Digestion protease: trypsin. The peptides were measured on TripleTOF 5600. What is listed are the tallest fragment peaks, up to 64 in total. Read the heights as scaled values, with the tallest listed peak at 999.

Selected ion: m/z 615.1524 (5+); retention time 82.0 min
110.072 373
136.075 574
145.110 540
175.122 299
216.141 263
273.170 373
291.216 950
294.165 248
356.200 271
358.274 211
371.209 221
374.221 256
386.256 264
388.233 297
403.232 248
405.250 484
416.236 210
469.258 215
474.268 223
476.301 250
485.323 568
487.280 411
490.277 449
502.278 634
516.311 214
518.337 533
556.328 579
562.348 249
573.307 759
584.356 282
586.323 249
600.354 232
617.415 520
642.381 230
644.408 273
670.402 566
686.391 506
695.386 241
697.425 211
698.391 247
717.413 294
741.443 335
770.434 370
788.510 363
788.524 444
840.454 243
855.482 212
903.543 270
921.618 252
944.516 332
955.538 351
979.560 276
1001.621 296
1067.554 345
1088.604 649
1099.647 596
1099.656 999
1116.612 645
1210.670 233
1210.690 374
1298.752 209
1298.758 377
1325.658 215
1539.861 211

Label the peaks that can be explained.
110.072 → H immonium
136.075 → Y immonium
145.110 → cleaved tag
175.122 → y1
356.200 → b3-H2O
374.221 → b3
403.232 → y3
490.277 → b8^2
502.278 → b4
516.311 → y4
573.307 → b5
584.356 → internal PVDK[iTRAQ4plex]
686.391 → b6
698.391 → y17^3
770.434 → b13^2
788.510 → y5
903.543 → y6
979.560 → b8
1099.656 → y8
1116.612 → b9
1210.690 → y9-NH3
1539.861 → b13

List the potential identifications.
[iTRAQ4plex]-AASQALHRHPLVNAAYQPVDK[iTRAQ4plex]IVER (near certain)

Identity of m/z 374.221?
m/z 374.221 is b3: the first 3 residues (AAS), charge 1+.

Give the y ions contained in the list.
y1, y3, y4, y5, y6, y8 and y17.

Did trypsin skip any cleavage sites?
2 (after R8 and K21).